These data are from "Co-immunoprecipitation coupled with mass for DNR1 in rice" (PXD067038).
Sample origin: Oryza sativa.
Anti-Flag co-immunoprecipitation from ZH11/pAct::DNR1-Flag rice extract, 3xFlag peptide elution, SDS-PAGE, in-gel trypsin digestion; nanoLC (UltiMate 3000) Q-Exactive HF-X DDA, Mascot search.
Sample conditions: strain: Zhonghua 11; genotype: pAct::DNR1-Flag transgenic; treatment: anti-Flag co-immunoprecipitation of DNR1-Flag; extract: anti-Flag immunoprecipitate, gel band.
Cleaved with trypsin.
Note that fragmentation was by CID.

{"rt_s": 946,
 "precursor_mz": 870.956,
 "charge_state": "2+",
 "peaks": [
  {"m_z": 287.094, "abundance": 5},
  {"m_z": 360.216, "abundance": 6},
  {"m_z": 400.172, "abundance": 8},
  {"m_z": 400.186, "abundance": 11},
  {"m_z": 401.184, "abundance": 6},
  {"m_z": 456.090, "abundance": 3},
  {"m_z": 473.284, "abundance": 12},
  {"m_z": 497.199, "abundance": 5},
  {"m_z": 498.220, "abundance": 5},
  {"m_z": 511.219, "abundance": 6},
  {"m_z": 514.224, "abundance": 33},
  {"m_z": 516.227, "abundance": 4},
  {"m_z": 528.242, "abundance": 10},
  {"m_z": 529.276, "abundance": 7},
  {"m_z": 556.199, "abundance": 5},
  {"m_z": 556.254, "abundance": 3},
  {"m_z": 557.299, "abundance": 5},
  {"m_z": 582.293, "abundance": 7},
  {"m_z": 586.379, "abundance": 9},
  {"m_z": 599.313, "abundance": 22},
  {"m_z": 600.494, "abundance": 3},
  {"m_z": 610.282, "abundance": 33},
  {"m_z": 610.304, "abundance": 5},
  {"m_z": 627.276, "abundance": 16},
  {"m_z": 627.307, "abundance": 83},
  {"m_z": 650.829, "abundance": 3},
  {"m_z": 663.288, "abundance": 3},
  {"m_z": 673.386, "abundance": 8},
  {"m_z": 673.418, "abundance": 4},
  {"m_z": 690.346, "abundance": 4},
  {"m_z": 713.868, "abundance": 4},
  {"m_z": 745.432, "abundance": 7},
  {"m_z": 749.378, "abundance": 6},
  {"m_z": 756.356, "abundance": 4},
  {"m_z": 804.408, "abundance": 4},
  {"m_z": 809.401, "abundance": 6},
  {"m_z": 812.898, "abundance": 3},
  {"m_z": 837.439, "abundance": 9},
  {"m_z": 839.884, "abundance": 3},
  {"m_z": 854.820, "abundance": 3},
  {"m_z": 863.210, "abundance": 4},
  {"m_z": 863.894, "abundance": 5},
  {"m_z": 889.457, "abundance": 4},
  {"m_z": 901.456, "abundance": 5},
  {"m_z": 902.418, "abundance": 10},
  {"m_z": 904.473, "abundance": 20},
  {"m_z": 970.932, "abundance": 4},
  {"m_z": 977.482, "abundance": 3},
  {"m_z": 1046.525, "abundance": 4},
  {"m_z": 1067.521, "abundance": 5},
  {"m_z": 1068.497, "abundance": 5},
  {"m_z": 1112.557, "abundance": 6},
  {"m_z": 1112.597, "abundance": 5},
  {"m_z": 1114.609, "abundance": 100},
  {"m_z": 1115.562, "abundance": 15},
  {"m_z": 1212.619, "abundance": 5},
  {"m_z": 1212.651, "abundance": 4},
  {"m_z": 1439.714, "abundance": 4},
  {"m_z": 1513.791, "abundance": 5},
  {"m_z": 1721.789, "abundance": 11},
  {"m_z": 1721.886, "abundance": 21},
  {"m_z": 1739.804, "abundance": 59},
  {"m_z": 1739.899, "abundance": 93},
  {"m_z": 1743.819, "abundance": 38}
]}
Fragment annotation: y4 at 473.284, y6 +SI at 673.386, y8 +C[Carbamidomethyl]A at 904.473, y10 +PI at 1114.609, b3 +[Carbamidomethyl]-VQD at 400.186, b4 +N at 514.224, b5 +I at 627.307, b7 +PI at 837.439, b9 +C[Carbamidomethyl]A at 1068.497, y13-NH3 at 1439.714, b4-NH3 at 497.199, b5-NH3 at 610.282, a5 at 599.313
Possible sequences:
  [Carbamidomethyl]-VQDNIPIC[Carbamidomethyl]ASIIGQR (45%)
  VQD[Carbamidomethyl]NIPIC[Carbamidomethyl]ASIIGQR (40%)